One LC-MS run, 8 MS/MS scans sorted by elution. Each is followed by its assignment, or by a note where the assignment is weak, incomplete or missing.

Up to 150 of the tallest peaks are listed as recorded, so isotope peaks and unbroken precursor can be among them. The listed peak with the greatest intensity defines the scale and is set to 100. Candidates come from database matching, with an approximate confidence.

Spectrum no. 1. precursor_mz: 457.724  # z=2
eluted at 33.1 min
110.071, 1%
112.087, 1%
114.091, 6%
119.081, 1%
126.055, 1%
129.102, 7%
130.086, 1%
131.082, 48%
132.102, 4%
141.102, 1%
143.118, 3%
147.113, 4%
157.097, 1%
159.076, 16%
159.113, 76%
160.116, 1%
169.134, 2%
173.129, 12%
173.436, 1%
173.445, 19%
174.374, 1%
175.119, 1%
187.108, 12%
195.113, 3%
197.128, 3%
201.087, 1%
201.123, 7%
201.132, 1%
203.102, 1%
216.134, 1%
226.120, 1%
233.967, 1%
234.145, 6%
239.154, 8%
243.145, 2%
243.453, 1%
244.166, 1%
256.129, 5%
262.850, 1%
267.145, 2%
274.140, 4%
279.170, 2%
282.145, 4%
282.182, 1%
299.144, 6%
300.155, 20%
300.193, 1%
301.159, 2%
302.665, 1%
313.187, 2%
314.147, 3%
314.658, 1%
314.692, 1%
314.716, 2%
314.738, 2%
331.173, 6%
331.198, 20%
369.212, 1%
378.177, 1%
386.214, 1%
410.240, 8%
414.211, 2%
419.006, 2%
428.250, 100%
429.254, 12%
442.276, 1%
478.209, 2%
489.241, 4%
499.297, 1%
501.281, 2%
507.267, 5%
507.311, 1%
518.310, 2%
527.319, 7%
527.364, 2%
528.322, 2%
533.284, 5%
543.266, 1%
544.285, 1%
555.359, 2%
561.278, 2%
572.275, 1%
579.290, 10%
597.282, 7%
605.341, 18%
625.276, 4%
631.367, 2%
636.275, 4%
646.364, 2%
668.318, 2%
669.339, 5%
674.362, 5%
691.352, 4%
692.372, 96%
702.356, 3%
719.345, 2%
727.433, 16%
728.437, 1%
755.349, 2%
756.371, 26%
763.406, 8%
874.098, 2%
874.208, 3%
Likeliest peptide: unidentified
Part of the spectrum fits: SVSLVPPSK [z=2] - 147.11 = y(1); 187.11 = b(2); 234.15 = y(2); 274.14 = b(3); 331.20 = y(3); 428.25 = y(4); 527.32 = y(5); 727.43 = y(7)

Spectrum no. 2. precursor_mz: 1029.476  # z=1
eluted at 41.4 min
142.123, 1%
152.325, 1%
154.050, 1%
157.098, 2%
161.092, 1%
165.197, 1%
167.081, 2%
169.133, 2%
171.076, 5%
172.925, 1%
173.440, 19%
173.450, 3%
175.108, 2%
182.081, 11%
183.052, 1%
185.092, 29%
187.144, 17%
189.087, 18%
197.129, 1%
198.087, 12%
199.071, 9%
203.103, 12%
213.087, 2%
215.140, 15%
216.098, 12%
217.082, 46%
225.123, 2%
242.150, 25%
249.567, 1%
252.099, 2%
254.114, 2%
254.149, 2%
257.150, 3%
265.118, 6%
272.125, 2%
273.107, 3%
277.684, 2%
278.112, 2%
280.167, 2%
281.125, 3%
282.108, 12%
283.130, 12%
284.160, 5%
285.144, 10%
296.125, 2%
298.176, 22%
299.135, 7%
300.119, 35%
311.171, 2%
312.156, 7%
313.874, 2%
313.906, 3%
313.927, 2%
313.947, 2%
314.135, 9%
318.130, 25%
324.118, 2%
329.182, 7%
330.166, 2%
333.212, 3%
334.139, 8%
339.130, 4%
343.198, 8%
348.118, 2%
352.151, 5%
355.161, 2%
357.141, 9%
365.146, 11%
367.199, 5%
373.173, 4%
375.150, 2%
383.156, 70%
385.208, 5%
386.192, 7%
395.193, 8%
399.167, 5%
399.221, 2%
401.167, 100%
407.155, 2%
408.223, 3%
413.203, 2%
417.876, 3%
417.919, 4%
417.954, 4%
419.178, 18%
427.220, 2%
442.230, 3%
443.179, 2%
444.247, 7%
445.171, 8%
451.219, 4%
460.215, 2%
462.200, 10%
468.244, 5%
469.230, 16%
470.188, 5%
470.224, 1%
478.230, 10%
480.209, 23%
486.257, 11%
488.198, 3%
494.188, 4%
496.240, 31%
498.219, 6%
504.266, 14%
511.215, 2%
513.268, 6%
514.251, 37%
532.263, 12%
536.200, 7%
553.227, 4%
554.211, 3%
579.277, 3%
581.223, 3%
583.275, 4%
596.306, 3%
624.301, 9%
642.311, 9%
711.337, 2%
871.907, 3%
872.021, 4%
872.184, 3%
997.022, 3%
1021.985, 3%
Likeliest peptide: SETTLQSTY, probability 95%
Intensity explained: 35%
Stretches of unproven order: S1-E2, Q6-S7
What each peak is: 182.08 = y(1); 189.09 = a(2); 217.08 = b(2); 265.12 = y(2)-H2O; 283.13 = y(2); 311.17 = int LQS-H2O; 318.13 = b(3); 329.18 = int LQS; 343.20 = int TLQ; 352.15 = y(3)-H2O; 401.17 = b(4)-H2O; 419.18 = b(4); 444.25 = int TTLQ; 480.21 = y(4)-H2O; 498.22 = y(4); 504.27 = a(5); 514.25 = b(5)-H2O; 532.26 = b(5); 642.31 = b(6)-H2O

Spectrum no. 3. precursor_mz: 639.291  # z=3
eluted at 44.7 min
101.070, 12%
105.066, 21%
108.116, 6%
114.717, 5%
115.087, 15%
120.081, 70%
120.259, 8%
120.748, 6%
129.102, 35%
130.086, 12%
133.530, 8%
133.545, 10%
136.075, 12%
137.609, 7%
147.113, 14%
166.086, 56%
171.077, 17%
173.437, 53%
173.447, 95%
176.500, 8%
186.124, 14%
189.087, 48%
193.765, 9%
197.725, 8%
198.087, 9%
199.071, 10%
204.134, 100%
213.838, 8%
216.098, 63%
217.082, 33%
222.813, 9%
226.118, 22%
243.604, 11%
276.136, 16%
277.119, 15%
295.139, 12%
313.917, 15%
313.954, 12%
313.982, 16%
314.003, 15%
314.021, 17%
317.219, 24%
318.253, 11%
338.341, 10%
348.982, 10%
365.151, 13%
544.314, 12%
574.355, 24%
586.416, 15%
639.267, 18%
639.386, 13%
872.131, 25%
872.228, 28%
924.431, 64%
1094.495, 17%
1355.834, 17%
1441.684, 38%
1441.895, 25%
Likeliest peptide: none found

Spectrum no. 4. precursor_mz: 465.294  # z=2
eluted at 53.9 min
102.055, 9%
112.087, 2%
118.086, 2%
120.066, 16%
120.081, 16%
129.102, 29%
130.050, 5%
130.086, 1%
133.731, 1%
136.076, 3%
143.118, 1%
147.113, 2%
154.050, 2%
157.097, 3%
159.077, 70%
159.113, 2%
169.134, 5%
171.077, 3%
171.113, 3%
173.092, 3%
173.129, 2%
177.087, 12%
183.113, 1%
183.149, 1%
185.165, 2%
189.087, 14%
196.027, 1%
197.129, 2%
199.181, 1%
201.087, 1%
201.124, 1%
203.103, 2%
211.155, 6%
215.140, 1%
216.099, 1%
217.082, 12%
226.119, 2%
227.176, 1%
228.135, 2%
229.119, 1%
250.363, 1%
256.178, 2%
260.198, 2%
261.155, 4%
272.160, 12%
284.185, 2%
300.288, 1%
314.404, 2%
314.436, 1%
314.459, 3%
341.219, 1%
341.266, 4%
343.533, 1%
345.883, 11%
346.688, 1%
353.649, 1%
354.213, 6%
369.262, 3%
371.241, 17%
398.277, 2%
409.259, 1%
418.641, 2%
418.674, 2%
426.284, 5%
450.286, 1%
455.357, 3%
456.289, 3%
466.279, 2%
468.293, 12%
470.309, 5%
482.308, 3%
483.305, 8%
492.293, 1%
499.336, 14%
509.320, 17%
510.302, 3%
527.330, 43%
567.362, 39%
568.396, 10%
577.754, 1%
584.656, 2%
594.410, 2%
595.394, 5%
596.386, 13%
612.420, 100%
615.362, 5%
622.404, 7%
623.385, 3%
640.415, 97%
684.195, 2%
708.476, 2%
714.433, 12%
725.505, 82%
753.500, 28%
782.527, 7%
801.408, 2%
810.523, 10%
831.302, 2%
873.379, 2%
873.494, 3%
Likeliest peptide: RVIGTLLGT, probability 95%
Intensity explained: 62%
Stretches of unproven order: R1-V2
What each peak is: 102.06 = y(1)-H2O; 112.09 = imm(R-NH3); 120.07 = y(1); 159.08 = y(2)-H2O; 177.09 = y(2); 256.18 = b(2); 272.16 = y(3)-H2O; 341.27 = a(3); 369.26 = b(3); 409.26 = b(4)-NH3; 426.28 = b(4); 456.29 = prec-H2O^2; 499.34 = a(5); 509.32 = b(5)-H2O; 510.30 = b(5)-NH3; 527.33 = b(5); 612.42 = a(6); 622.40 = b(6)-H2O; 623.39 = b(6)-NH3; 640.42 = b(6); 725.51 = a(7); 753.50 = b(7); 782.53 = a(8); 810.52 = b(8)

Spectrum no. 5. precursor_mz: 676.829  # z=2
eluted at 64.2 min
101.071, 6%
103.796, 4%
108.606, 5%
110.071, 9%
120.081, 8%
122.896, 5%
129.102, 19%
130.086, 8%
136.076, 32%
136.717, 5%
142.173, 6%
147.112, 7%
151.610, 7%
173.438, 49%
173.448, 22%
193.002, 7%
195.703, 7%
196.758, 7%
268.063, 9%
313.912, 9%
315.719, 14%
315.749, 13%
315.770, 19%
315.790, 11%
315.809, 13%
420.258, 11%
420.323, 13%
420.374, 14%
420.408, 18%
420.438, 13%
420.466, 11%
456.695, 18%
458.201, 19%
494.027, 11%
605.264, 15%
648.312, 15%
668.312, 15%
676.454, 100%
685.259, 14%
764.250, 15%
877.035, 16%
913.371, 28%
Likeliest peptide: not identified

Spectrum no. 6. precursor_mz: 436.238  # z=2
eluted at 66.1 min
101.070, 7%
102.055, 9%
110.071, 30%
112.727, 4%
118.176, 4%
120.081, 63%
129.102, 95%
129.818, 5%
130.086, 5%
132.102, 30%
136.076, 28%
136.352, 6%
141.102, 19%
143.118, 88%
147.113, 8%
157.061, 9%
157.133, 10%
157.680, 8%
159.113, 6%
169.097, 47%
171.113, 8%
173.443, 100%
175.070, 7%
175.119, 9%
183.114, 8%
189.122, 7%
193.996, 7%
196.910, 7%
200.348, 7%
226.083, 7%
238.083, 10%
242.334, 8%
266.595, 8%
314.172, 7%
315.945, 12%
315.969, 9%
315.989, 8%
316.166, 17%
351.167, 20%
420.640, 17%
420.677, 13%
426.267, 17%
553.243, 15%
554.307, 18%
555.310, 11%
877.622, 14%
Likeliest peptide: unassigned

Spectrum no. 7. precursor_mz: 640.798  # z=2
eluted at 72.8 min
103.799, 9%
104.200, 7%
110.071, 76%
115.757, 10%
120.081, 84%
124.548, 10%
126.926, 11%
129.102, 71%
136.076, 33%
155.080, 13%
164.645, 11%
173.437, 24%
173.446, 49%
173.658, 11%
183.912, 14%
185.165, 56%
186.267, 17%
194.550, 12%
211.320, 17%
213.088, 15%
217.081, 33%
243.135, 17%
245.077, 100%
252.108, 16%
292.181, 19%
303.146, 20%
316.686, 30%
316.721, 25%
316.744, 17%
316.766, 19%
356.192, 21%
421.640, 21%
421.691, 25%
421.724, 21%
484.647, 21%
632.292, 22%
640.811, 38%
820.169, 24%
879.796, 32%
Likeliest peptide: no confident match

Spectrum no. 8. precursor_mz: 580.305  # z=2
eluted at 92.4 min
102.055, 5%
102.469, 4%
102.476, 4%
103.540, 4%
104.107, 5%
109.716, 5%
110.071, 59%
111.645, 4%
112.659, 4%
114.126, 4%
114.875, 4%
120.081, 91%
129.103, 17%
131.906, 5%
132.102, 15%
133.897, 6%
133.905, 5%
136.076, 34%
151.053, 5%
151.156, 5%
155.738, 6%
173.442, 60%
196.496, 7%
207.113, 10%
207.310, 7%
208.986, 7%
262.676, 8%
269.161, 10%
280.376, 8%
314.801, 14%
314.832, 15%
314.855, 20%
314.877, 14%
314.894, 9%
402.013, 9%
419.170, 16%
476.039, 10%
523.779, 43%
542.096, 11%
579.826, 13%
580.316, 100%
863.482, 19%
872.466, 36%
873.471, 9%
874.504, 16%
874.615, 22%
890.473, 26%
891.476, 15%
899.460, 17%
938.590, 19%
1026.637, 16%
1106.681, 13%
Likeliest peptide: unidentified

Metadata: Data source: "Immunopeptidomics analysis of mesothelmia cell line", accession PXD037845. The sample was prepared from Homo sapiens. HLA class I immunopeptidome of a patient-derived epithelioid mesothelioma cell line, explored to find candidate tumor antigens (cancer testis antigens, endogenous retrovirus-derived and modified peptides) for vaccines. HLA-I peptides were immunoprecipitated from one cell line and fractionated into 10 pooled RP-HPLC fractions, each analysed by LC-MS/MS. Digestion enzyme: none used. The instrument in this experiment was Orbitrap Fusion.